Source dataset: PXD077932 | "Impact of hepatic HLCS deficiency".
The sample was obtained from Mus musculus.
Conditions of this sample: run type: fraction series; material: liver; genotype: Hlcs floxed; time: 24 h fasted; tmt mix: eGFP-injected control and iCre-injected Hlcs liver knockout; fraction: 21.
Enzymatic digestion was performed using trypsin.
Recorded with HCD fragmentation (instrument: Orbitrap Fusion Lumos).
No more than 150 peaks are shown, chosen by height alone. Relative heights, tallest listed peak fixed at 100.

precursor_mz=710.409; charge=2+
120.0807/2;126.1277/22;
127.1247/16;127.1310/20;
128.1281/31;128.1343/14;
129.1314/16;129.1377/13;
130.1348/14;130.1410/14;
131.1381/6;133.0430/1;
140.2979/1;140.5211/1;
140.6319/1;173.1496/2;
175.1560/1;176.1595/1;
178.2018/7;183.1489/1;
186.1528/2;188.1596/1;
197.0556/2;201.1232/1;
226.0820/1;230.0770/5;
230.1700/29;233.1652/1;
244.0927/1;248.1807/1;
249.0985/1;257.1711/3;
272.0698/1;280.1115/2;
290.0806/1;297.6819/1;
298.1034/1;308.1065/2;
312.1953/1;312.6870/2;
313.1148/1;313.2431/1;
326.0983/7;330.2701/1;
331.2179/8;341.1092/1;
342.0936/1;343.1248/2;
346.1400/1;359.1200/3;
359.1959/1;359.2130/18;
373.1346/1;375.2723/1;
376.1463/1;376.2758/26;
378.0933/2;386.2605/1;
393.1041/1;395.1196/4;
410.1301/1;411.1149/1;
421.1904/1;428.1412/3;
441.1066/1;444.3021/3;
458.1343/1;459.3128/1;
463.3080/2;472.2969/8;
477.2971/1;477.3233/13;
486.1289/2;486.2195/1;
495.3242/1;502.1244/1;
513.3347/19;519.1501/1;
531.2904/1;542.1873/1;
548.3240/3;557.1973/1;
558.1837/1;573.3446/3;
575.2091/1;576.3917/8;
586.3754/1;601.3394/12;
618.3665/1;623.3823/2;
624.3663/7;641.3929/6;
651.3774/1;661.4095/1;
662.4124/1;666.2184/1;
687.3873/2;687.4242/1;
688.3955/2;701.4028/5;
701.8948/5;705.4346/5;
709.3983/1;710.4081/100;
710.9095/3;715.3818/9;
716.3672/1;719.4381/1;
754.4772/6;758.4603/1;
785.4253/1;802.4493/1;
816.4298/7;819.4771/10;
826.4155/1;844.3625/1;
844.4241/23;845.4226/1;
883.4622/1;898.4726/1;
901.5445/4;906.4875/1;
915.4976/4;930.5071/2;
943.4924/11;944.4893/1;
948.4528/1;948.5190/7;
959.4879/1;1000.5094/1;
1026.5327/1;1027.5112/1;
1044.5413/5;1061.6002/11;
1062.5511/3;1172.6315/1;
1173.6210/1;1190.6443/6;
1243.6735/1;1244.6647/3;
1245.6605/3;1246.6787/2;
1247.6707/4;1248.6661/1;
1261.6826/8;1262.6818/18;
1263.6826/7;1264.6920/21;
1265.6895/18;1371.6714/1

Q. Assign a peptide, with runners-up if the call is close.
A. [TMT6plex]-ELENEVTK[TMT6plex] (99%)

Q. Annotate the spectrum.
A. 376.28 -> y1, 477.32 -> y2, 576.39 -> y3, 705.43 -> y4, 819.48 -> y5, 948.52 -> y6, 1061.60 -> y7, 359.21 -> b1, 472.30 -> b2, 601.34 -> b3, 715.38 -> b4, 844.42 -> b5, 943.49 -> b6, 1044.54 -> b7, 459.31 -> y2-H2O, 687.42 -> y4-H2O, 802.45 -> y5-NH3, 930.51 -> y6-H2O, 826.42 -> b5-H2O, 1026.53 -> b7-H2O, 1027.51 -> b7-NH3, 331.22 -> a1, 444.30 -> a2, 573.34 -> a3, 687.39 -> a4, 816.43 -> a5, 915.50 -> a6, 701.40 -> p-H2O 2+, 701.89 -> p-NH3 2+, 710.41 -> p 2+, 201.12 -> internal VT, 226.08 -> internal EN-H2O, 244.09 -> internal EN, 373.13 -> internal ENE, 486.22 -> internal LENE, 230.17 -> whole tag, 126.13 -> tag reporter, 127.12 -> tag reporter, 127.13 -> tag reporter, 128.13 -> tag reporter, 128.13 -> tag reporter, 129.13 -> tag reporter, 129.14 -> tag reporter, 130.13 -> tag reporter, 130.14 -> tag reporter, 131.14 -> tag reporter, 710.91 -> p 2+ M+1, 845.42 -> b5 M+1, 944.49 -> b6 M+1

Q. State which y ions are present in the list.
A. y1, y2, y3, y4, y5, y6 and y7.